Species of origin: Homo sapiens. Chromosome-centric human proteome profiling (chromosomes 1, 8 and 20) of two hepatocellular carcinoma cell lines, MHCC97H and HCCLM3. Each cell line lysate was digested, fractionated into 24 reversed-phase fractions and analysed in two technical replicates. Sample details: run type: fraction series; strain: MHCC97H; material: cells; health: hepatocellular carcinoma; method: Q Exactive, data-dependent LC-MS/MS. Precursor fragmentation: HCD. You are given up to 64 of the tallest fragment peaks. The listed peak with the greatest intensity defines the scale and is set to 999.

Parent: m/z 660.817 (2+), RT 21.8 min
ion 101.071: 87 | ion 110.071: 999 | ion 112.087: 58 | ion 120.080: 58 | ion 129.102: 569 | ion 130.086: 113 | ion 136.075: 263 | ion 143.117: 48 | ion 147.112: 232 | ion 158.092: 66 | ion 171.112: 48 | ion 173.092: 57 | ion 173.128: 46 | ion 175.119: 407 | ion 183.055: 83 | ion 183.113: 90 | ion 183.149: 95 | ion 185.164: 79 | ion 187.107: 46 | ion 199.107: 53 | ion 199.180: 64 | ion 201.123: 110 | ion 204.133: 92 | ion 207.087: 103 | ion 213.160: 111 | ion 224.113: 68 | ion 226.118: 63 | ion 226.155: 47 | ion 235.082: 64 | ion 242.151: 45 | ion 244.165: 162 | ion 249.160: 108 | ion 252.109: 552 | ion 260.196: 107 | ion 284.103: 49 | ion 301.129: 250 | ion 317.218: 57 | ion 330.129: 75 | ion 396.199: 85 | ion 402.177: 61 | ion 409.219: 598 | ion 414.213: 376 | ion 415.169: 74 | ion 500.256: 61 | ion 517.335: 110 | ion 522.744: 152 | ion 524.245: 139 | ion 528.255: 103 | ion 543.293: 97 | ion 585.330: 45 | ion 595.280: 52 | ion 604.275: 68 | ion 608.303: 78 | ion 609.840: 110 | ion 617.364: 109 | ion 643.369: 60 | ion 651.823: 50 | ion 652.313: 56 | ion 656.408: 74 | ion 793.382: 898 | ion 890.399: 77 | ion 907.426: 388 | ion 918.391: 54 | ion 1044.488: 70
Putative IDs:
#1 IYHNPTAN[Deamidated]SFR, 0.99
Calculated mass: 1319.6258 Da | Share of listed intensity explained: 63% | Bonds covered: 8 of 10 | Protein match: Vasodilator-stimulated phosphoprotein (VASP, P50552) | Position in protein: 38-48 | Protein's organism: Homo sapiens | Precursor neutral mass: 1319.619 Da
Peak identities:
ion 101.071: 87 (n/a) | ion 110.071: 999 (imm(H)) | ion 112.087: 58 (imm(R-NH3)) | ion 120.080: 58 (imm(F)) | ion 129.102: 569 (n/a) | ion 130.086: 113 (n/a) | ion 136.075: 263 (imm(Y)) | ion 143.117: 48 (n/a) | ion 147.112: 232 (n/a) | ion 158.092: 66 (y1-NH3+) | ion 171.112: 48 (PT-CO internal) | ion 173.092: 57 (TA internal) | ion 173.128: 46 (n/a) | ion 175.119: 407 (y1+) | ion 183.055: 83 (n/a) | ion 183.113: 90 (n/a) | ion 183.149: 95 (n/a) | ion 185.164: 79 (n/a) | ion 187.107: 46 (n/a) | ion 199.107: 53 (PT internal) | ion 199.180: 64 (n/a) | ion 201.123: 110 (n/a) | ion 204.133: 92 (n/a) | ion 207.087: 103 (n/a) | ion 213.160: 111 (n/a) | ion 224.113: 68 (HN-CO internal) | ion 226.118: 63 (n/a) | ion 226.155: 47 (n/a) | ion 235.082: 64 (n/a) | ion 242.151: 45 (n/a) | ion 244.165: 162 (n/a) | ion 249.160: 108 (a2+) | ion 252.109: 552 (HN internal) | ion 260.196: 107 (n/a) | ion 284.103: 49 (n/a) | ion 301.129: 250 (YH internal) | ion 317.218: 57 (n/a) | ion 330.129: 75 (n/a) | ion 396.199: 85 (b3-H2O+) | ion 402.177: 61 (n/a) | ion 409.219: 598 (y3+) | ion 414.213: 376 (b3+) | ion 415.169: 74 (YHN internal) | ion 500.256: 61 (n/a) | ion 517.335: 110 (n/a) | ion 522.744: 152 (y9++) | ion 524.245: 139 (y4+) | ion 528.255: 103 (b4+) | ion 543.293: 97 (n/a) | ion 585.330: 45 (n/a) | ion 595.280: 52 (y5+) | ion 604.275: 68 (y10++) | ion 608.303: 78 (n/a) | ion 609.840: 110 (n/a) | ion 617.364: 109 (n/a) | ion 643.369: 60 (n/a) | ion 651.823: 50 (n/a) | ion 652.313: 56 (n/a) | ion 656.408: 74 (n/a) | ion 793.382: 898 (y7+) | ion 890.399: 77 (y8-NH3+) | ion 907.426: 388 (y8+) | ion 918.391: 54 (n/a) | ion 1044.488: 70 (y9+)